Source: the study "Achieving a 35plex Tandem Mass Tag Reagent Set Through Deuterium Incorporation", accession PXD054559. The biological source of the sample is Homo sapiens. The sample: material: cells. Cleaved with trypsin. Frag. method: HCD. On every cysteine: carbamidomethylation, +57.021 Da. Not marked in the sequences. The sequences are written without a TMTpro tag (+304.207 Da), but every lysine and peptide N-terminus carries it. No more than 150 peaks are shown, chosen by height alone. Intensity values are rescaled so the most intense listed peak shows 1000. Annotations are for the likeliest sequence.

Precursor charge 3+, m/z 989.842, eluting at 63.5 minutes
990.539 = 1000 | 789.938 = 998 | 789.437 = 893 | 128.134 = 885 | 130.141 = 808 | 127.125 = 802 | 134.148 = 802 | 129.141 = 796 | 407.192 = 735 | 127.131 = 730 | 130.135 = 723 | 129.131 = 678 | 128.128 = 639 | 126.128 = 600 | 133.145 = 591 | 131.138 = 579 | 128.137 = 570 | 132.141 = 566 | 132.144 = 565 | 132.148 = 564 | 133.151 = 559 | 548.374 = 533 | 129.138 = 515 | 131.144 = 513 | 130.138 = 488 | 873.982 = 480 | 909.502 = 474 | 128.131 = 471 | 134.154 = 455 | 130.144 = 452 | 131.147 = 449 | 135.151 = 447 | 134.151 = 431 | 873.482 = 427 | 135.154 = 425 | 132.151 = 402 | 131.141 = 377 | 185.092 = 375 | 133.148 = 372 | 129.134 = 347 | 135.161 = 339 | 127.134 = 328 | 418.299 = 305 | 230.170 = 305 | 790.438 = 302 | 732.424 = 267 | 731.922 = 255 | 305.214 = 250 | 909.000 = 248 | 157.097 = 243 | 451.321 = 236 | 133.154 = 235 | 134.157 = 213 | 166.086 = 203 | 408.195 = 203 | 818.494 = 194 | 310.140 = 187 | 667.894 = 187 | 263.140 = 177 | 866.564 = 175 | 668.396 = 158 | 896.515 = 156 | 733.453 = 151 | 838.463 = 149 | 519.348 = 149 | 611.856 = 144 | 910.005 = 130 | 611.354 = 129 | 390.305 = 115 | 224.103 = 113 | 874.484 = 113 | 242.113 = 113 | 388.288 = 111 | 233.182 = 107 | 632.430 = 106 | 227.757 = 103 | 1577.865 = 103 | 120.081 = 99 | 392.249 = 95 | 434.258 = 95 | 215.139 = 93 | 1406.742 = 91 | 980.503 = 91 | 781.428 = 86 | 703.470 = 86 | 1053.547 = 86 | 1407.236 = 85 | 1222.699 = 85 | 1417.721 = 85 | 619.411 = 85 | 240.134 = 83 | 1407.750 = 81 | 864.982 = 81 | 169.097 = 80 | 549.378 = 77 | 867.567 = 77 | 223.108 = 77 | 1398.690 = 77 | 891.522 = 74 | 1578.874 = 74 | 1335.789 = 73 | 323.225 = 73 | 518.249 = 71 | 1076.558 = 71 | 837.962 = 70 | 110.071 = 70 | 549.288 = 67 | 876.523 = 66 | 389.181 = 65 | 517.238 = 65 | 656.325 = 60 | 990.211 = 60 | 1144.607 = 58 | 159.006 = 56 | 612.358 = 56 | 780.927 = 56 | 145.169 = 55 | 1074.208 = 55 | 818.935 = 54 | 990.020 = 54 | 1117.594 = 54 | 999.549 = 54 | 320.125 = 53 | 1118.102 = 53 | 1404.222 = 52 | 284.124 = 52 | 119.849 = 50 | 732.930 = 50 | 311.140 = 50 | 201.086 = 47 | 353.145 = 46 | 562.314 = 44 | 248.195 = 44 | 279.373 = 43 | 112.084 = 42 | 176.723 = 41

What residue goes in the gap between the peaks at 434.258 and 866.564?
A residue mass of 432.302, that of lysine (K) with a TMTpro tag, matches the observed gap of 432.306.

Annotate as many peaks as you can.
b(8)++ M+1 789.938
b(8)++ 789.437
reporter 128.134
reporter 130.141
reporter 127.125
reporter 134.148
reporter 129.141
y(4) 407.192
reporter 127.131
reporter 130.135
reporter 129.131
reporter 128.128
reporter 126.128
reporter 133.145
reporter 131.138
reporter 128.137
reporter 132.141
reporter 132.144
reporter 132.148
reporter 133.151
reporter 129.138
reporter 131.144
reporter 130.138
b(10)++ M+1 873.982
b(11)++ M+1 909.502
reporter 128.131
reporter 134.154
reporter 130.144
reporter 131.147
reporter 135.151
reporter 134.151
b(10)++ 873.482
reporter 135.154
reporter 132.151
reporter 131.141
reporter 133.148
reporter 129.134
reporter 135.161
reporter 127.134
b(8)++ M+2 790.438
b(7)++ M+1 732.424
b(7)++ 731.922
tag ion 305.214
b(11)++ 909.000
reporter 133.154
reporter 134.157
y(1) 166.086
y(4) M+1 408.195
y(3) 310.140
b(6)++ 667.894
b(2) 866.564
b(6)++ M+1 668.396
b(5)++ M+1 611.856
b(11)++ M+2 910.005
b(5)++ 611.354
int. PSG-H2O 224.103
b(10)++ M+2 874.484
int. PSG 242.113
b(8) 1577.865
F immonium 120.081
b(1) 434.258
b(8)-NH3++ M+1 781.428
int. PAA 240.134
b(2) M+1 867.567
y(2) 223.108
b(8) M+1 1578.874
b(9)++ 837.962
y(4)-H2O 389.181
y(5)-H2O 517.238
b(5)++ M+2 612.358
b(8)-NH3++ 780.927
int. DPA 284.124
b(7)++ M+2 732.930
y(3) M+1 311.140

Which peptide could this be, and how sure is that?
  EKPEEIQDPAALTSDAEQPSGF - 99%